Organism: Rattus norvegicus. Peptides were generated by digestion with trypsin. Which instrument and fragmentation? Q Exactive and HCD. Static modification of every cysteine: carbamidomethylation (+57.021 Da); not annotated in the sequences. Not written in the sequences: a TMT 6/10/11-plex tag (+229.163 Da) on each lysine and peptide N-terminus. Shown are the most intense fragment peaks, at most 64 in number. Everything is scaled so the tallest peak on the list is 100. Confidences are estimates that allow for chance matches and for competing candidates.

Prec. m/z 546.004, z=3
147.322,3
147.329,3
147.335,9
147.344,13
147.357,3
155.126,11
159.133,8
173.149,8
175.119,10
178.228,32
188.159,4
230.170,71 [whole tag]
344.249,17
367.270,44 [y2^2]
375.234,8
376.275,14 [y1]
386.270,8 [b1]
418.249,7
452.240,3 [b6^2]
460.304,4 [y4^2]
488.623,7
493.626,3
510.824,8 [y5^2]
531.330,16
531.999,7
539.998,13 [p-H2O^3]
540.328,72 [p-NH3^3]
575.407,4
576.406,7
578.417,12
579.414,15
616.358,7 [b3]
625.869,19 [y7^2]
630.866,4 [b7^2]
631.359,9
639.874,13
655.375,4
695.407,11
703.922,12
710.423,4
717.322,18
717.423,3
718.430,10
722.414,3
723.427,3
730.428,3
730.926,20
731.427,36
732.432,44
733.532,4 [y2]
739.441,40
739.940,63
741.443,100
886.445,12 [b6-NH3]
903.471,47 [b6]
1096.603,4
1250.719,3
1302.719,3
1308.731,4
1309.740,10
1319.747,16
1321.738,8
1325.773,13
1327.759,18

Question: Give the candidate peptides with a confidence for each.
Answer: RTETADKK, high

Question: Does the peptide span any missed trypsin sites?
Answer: Missed after R1 and K7; count 2.